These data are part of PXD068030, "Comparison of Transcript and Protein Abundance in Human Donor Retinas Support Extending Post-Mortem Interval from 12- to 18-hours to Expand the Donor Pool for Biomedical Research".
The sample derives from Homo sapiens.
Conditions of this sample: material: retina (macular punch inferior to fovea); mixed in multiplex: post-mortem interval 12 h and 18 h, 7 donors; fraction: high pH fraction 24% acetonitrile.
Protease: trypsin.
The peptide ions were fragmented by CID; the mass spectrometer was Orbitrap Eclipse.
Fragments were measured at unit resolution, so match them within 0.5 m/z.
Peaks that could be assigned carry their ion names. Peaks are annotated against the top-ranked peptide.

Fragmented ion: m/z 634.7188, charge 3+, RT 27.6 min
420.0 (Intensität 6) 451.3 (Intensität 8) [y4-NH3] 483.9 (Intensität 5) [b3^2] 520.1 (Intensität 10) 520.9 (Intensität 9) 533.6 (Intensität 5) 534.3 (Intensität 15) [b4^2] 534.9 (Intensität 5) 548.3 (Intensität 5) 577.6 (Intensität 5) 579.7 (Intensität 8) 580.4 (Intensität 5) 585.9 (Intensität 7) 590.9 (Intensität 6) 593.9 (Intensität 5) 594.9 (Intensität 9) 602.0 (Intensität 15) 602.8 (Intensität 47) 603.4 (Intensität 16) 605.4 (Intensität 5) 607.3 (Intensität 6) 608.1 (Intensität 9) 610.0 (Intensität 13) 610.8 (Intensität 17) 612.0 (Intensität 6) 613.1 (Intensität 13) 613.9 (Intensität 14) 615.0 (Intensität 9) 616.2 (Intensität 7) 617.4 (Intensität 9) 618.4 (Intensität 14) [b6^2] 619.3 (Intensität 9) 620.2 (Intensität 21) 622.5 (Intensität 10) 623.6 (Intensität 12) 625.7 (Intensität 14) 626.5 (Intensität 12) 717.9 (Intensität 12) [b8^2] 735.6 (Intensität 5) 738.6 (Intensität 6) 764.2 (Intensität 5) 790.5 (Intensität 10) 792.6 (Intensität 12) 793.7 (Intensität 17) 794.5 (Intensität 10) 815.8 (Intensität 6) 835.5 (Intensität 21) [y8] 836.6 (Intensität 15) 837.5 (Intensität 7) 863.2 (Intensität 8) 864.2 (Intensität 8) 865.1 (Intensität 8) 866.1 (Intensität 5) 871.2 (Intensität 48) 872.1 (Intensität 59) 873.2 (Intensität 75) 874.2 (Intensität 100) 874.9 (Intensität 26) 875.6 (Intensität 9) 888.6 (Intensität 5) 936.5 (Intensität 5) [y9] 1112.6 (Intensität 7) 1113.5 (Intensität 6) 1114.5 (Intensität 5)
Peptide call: (+304.21)-K(+304.21)TQTPAAQPVPR - 85%; else something unlisted - 15%
Mods: a TMTpro tag on the N-terminus and a TMTpro tag on K1 | Chemical formula: C72[13C]14H146N20[15N]4O23 | Calculated monoisotopic mass: 1901.1344 Da | Intensity explained: 9% | Source protein: Parafibromin (CDC73, Q6P1J9) | Location: 331-342 | Taxon: Homo sapiens | Order not shown by the fragments: K1-Q3, P5-A6, A7-Q8, P9-R12